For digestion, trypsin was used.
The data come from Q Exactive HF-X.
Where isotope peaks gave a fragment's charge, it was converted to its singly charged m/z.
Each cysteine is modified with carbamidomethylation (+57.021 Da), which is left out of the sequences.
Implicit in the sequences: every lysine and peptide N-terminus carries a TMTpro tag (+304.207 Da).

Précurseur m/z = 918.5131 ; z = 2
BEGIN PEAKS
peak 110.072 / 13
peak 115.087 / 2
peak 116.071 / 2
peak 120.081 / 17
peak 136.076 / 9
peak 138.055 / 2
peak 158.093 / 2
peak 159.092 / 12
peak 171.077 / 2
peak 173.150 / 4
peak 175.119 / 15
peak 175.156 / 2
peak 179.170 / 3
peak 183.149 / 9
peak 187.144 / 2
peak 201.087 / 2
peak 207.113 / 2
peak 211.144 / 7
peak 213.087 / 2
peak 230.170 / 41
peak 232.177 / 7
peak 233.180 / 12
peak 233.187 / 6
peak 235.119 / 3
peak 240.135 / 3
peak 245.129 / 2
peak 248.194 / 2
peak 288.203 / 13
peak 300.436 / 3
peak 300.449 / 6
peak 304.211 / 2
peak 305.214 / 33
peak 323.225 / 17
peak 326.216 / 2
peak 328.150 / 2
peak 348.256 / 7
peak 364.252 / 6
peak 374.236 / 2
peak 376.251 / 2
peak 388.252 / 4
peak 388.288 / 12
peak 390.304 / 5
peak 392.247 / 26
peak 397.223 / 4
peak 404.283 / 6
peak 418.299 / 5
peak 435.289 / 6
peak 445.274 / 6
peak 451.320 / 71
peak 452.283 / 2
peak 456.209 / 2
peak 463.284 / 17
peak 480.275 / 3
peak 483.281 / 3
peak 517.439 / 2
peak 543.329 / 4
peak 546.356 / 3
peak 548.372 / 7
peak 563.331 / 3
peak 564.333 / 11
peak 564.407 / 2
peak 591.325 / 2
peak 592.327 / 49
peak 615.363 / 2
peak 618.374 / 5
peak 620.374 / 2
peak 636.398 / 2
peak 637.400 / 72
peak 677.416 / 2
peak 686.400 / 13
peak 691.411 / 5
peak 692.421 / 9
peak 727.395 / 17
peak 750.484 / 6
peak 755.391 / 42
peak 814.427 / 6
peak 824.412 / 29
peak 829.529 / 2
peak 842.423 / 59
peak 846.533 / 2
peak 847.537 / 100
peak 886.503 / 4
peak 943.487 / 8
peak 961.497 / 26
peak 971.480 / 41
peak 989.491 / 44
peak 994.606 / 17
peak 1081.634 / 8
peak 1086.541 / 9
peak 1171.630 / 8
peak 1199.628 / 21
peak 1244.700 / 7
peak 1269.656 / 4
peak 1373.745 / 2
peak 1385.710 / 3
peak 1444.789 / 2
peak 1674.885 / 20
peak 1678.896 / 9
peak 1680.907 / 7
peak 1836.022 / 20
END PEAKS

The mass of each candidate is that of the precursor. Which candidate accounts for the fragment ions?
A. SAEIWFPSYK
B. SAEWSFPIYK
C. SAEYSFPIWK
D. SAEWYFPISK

Answer: C (SAEYSFPIWK). Count the b and y ions that match: 8 for A, 8 for B, 18 for C and 8 for D.

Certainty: 99%
Peak assignments: 120.081: immonium F | 136.076: immonium Y | 159.092: immonium W | 183.149: int PI-CO | 201.087: int AE | 211.144: int PI | 245.129: int FP | 305.214: tag ion | 364.252: a1 | 392.247: b1 | 397.223: int PIW | 435.289: a2 | 445.274: b2-H2O | 451.320: y1 | 463.284: b2 | 564.333: a3 | 592.327: b3 | 620.374: y2-NH3 | 637.400: y2 | 727.395: a4 | 750.484: y3 | 755.391: b4 | 814.427: a5 | 824.412: b5-H2O | 829.529: y4-H2O | 842.423: b5 | 847.537: y4 | 961.497: a6 | 971.480: b6-H2O | 989.491: b6 | 994.606: y5 | 1081.634: y6 | 1086.541: b7 | 1171.630: a8 | 1199.628: b8 | 1244.700: y7 | 1373.745: y8 | 1385.710: b9 | 1444.789: y9 | 1836.022: p